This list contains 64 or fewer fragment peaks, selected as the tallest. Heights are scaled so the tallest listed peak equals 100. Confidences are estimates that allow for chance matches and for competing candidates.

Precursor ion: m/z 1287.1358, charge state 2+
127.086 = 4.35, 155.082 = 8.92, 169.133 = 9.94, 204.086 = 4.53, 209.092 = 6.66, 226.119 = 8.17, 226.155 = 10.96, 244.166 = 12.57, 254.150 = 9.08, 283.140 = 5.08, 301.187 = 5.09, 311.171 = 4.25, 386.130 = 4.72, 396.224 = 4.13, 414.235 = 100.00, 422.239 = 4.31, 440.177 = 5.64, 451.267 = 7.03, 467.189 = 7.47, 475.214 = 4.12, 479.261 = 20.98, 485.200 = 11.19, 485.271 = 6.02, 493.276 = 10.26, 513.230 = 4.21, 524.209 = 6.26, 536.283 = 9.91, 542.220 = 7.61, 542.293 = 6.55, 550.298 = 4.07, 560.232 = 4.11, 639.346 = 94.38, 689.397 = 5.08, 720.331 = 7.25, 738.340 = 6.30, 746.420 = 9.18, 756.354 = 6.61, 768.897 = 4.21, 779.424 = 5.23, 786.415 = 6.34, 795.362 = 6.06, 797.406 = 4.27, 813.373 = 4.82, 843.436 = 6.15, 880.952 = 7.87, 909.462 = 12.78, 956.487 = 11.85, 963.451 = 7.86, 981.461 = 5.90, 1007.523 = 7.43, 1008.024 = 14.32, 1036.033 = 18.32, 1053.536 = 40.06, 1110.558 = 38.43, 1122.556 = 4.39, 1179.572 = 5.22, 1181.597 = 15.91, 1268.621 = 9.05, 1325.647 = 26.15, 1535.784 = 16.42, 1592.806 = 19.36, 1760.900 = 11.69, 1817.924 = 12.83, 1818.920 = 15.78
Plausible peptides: {"GSDGSVGPVGPAGPIGSAGPP(+15.99)GFPGAP(+15.99)GPK": "90%"}
Mods: oxidation on P21 and oxidation on P27
Formula: C113H173N31O38
Monoisotopic mass: 2572.2558 Da
Share of listed intensity explained: 85%
Cleavages seen: 20 of 29
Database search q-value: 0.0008
Protein's organism: Homo sapiens
Identified fragments:
- 127.09: internal GP-CO
- 155.08: internal GP
- 226.12: internal GPA
- 226.16: y(2)-H2O+
- 244.17: y(2)+
- 254.15: internal VGP
- 283.14: internal GPAG
- 301.19: y(3)+
- 311.17: internal GPVG
- 386.13: b(5)-H2O+
- 396.22: y(4)-H2O+
- 414.24: y(4)+
- 422.24: internal PVGPA
- 479.26: internal PVGPAG
- 485.20: b(6)-H2O+
- 485.27: y(5)+
- 493.28: internal PAGPIG
- 542.22: b(7)-H2O+
- 542.29: y(6)+
- 560.23: b(7)+
- 639.35: y(7)+
- 738.34: b(9)-H2O+
- 756.35: b(9)+
- 786.42: y(8)+
- 795.36: b(10)-H2O+
- 813.37: b(10)+
- 843.44: y(9)+
- 880.95: y(20)++
- 909.46: y(21)++
- 956.49: y(10)+
- 963.45: b(12)-H2O+
- 981.46: b(12)+
- 1007.52: y(23)++
- 1008.02: y(23)++ isotope
- 1036.03: y(24)++
- 1053.54: y(11)+
- 1110.56: y(12)+
- 1181.60: y(13)+
- 1268.62: y(14)+
- 1325.65: y(15)+
- 1535.78: y(17)+
- 1592.81: y(18)+
- 1760.90: y(20)+
- 1817.92: y(21)+
- 1818.92: y(21)+ isotope

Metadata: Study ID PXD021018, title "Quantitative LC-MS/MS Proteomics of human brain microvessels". Sample organism: Homo sapiens. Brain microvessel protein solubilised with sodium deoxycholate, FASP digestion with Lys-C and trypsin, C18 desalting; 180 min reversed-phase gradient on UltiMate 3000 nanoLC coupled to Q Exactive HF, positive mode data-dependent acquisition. Peptides were generated by digestion with trypsin. Spectra were recorded on Q Exactive HF using HCD fragmentation.